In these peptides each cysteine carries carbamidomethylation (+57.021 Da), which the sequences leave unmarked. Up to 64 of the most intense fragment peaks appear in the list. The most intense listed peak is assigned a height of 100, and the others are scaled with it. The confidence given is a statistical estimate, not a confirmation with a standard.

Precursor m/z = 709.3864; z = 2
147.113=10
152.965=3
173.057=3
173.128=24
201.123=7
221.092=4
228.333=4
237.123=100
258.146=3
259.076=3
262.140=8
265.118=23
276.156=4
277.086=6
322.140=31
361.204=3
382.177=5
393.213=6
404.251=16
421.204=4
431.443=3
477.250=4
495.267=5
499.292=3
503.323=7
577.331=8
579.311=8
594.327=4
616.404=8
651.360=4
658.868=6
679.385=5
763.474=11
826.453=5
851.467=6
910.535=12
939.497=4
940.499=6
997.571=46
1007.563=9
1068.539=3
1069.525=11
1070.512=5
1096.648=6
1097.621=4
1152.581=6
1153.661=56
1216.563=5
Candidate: TYGVSFFLVKEK
Posterior probability: 99%
PTMs: none; Elemental formula: C69H104N14O18; Theoretical neutral mass: 1416.7653 Da; Intensity explained: 70%; Backbone bonds with an ion: 11 of 11; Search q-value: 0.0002; Order taken from the database: none
Fragment annotation:
147.113=10 <y1>
152.965=3 <?>
173.057=3 <?>
173.128=24 <?>
201.123=7 <?>
221.092=4 <internal YG>
228.333=4 <?>
237.123=100 <a2>
258.146=3 <y2-H2O>
259.076=3 <?>
262.140=8 <?>
265.118=23 <b2>
276.156=4 <y2>
277.086=6 <?>
322.140=31 <b3>
361.204=3 <?>
382.177=5 <internal SFF>
393.213=6 <a4>
404.251=16 <y3>
421.204=4 <b4>
431.443=3 <?>
477.250=4 <?>
495.267=5 <?>
499.292=3 <y8++>
503.323=7 <y4>
577.331=8 <y10++>
579.311=8 <?>
594.327=4 <?>
616.404=8 <y5>
651.360=4 <?>
658.868=6 <y11++>
679.385=5 <?>
763.474=11 <y6>
826.453=5 <?>
851.467=6 <?>
910.535=12 <y7>
939.497=4 <?>
940.499=6 <?>
997.571=46 <y8>
1007.563=9 <?>
1068.539=3 <?>
1069.525=11 <?>
1070.512=5 <?>
1096.648=6 <y9>
1097.621=4 <?>
1152.581=6 <?>
1153.661=56 <y10>
1216.563=5 <?>

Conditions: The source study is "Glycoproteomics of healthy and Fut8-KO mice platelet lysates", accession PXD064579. Species sampled: Mus musculus. Conditions of this sample: material: platelet lysate; extract: HILIC glycopeptide enrichment of tryptic peptides. enzyme=trypsin. Instrument: Orbitrap Exploris 480; fragmentation: HCD.